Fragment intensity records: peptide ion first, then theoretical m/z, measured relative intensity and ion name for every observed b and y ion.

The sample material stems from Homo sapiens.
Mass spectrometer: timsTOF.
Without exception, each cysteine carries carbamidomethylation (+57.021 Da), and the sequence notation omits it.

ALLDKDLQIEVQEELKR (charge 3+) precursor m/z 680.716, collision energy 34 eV
- 328.684[876] "b6++"
- 416.298[586] "y3"
- 449.256[890] "b8++"
- 541.334[919] "b5"
- 545.341[767] "y4"
- 570.319[275] "b10++"
- 572.322[398] "y9++"
- 656.361[376] "b6"
- 674.383[463] "y5"
- 683.882[340] "b12++"
- 692.893[999] "y11++"
- 750.407[319] "y12++"
- 769.445[739] "b7"
- 802.442[659] "y6"
- 814.454[767] "y13++"
- 871.968[543] "y14++"
- 897.504[463] "b8"
- 901.510[652] "y7"
- 928.510[558] "y15++"
- 1010.588[297] "b9"
- 1030.553[384] "y8"
- 1139.631[478] "b10"
- 1143.637[405] "y9"
- 1499.806[159] "y12"

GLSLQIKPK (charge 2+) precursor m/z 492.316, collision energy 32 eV
- 244.166[524] "y2"
- 372.261[532] "y3"
- 485.345[999] "y4"
- 613.403[508] "y5"
- 726.487[516] "y6"
- 813.519[435] "y7"

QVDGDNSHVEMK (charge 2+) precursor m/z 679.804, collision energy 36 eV
- 278.153[250] "y2"
- 407.196[701] "y3"
- 506.264[999] "y4"
- 515.210[379] "b5"
- 643.323[926] "y5"
- 730.355[314] "y6"
- 844.398[306] "y7"
- 853.344[508] "b8"
- 952.412[411] "b9"
- 959.425[282] "y8"
- 1016.447[226] "y9"
- 1081.454[660] "b10"
- 1131.474[354] "y10"

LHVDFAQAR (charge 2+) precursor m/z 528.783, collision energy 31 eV
- 251.150[286] "b2"
- 350.219[118] "b3"
- 445.252[252] "y4"
- 592.320[346] "y5"
- 612.314[182] "b5"
- 683.351[155] "b6"
- 707.347[320] "y6"
- 806.416[999] "y7"
- 882.447[198] "b8"
- 943.474[212] "y8"

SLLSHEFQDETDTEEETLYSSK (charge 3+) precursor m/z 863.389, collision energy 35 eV
- 321.177[899] "y3"
- 471.738[356] "b8++"
- 484.240[426] "y4"
- 529.251[736] "b9++"
- 593.772[999] "b10++"
- 593.777[651] "y10++"
- 597.324[782] "y5"
- 644.296[705] "b11++"
- 651.291[534] "y11++"
- 698.372[434] "y6"
- 701.810[488] "b12++"
- 701.815[743] "y12++"
- 752.334[449] "b13++"
- 814.409[279] "b7"
- 816.855[550] "b14++"
- 823.849[713] "y14++"
- 827.415[426] "y7"
- 881.376[681] "b15++"
- 942.468[333] "b8"
- 945.897[488] "b16++"
- 956.457[496] "y8"
- 1052.963[472] "b18++"
- 1085.500[356] "y9"
- 1186.537[426] "b10"
- 1186.547[403] "y10"
- 1402.612[70] "b12"
- 1402.622[294] "y12"

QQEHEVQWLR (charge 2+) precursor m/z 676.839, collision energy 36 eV
- 257.124[919] "b2"
- 386.167[376] "b3"
- 474.282[521] "y3"
- 602.341[340] "y4"
- 652.269[275] "b5"
- 701.409[999] "y5"
- 830.452[673] "y6"
- 967.511[239] "y7"
- 1096.553[608] "y8"

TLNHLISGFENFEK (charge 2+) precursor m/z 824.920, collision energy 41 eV
- 329.182[697] "b3"
- 466.241[874] "b4"
- 537.267[260] "y4"
- 579.325[427] "b5"
- 666.309[479] "y5"
- 692.409[999] "b6"
- 779.441[614] "b7"
- 836.462[864] "b8"
- 870.399[281] "y7"
- 957.431[270] "y8"
- 1070.515[448] "y9"
- 1226.616[94] "b11"

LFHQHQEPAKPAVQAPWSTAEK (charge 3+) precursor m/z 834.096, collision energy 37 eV
- 347.193[350] "y3"
- 398.219[460] "b3"
- 448.240[649] "y4"
- 460.722[591] "b7++"
- 526.277[438] "b4"
- 535.272[262] "y5"
- 608.815[576] "b10++"
- 642.833[613] "y12++"
- 663.336[66] "b5"
- 721.352[160] "y6"
- 742.394[999] "b13++"
- 791.395[211] "b6"
- 806.423[547] "b14++"
- 818.404[372] "y7"
- 889.441[766] "y8"
- 890.468[387] "b16++"
- 920.437[576] "b7"
- 983.508[678] "b17++"
- 1017.490[474] "b8"
- 1017.500[262] "y9"
- 1284.658[190] "y12"

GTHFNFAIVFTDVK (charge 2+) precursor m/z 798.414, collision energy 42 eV
- 246.181[999] "y2"
- 296.135[934] "b3"
- 361.208[541] "y3"
- 443.204[588] "b4"
- 462.256[868] "y4"
- 557.247[672] "b5"
- 609.324[691] "y5"
- 704.315[579] "b6"
- 708.393[644] "y6"
- 775.352[663] "b7"
- 821.477[495] "y7"
- 888.436[588] "b8"
- 892.514[495] "y8"
- 987.505[121] "b9"
- 1039.582[663] "y9"
- 1134.573[560] "b10"
- 1153.625[654] "y10"
- 1300.694[215] "y11"
- 1449.716[336] "b13"